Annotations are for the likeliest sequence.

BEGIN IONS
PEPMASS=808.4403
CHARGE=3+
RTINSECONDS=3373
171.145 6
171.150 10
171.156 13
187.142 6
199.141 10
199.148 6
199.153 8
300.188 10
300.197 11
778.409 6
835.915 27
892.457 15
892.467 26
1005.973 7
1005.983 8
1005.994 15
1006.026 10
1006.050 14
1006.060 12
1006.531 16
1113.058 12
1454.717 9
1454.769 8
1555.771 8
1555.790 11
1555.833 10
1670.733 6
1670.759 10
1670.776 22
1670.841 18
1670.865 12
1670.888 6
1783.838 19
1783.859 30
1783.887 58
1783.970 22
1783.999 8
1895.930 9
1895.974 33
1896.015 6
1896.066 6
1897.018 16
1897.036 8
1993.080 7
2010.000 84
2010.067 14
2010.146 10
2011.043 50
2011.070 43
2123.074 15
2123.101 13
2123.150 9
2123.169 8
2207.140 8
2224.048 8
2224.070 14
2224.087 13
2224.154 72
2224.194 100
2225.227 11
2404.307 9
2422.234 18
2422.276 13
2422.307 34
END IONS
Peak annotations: 171.15 is a2 | 199.14 is b2 | 300.19 is b3 | 778.41 is y14++ | 835.92 is y15++ | 892.46 is y16++ | 1006.03 is y18++ | 1006.53 is y18++ M+1 | 1454.77 is y13 | 1555.79 is y14 | 1670.84 is y15 | 1783.89 is y16 | 1897.02 is y17 | 2011.04 is y18 | 2207.14 is y20-H2O
Call: VVTINLLDTGNSANQLDNIPRR
Conf.: probable
Modified residues: none
Elemental formula: C102H175N33O35
Calculated mass: 2422.2928 Da
Order not fixed by the main ion series: G10-R22

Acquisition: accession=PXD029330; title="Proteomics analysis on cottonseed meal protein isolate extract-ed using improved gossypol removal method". The specimen is from Gossypium hirsutum. The sample: material: cottonseed meal protein isolate; treatment: gossypol removal (phosphoric acid in ethanol). Protease for the digest: trypsin. Data acquired on TripleTOF 6600.